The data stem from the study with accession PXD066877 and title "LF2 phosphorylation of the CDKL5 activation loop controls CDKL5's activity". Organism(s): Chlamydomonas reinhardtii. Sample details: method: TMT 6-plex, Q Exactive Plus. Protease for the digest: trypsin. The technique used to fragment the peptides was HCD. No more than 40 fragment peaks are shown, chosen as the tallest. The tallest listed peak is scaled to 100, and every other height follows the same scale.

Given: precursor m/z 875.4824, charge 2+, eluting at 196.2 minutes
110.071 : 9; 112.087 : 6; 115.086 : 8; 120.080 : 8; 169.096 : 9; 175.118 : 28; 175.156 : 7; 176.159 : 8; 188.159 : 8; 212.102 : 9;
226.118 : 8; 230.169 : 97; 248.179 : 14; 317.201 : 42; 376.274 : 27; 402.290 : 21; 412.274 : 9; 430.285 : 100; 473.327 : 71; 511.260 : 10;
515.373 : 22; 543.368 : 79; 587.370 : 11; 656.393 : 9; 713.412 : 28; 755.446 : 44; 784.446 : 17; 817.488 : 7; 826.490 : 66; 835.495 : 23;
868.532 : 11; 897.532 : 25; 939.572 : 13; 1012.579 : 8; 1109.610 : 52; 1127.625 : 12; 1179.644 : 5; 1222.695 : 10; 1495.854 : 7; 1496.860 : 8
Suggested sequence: (tmt)-SLLPDLAGS(ph)NPK(tmt)
Estimated confidence: almost certain
Mods: a TMT 6/10/11-plex tag on the N-terminus, phosphorylation on S9 and a TMT 6/10/11-plex tag on K12; Calculated mass: 1748.9479 Da; Mass error: +1.3 ppm; Order not shown by the fragments: P4-D5, G8-S9
Fragment matches: 212.10 [internal NP], 230.17 [whole tag], 317.20 [b1], 376.27 [y1], 402.29 [a2], 412.27 [b2-H2O], 430.29 [b2], 473.33 [y2], 515.37 [a3], 543.37 [b3], 587.37 [y3], 656.39 [y4-H3PO4], 713.41 [y5-H3PO4], 755.45 [b5], 784.45 [y6-H3PO4], 826.49 [p-H3PO4(2+)], 868.53 [b6], 897.53 [y7-H3PO4], 939.57 [b7], 1109.61 [y9-H3PO4], 1179.64 [b10-H3PO4], 1222.70 [y10-H3PO4]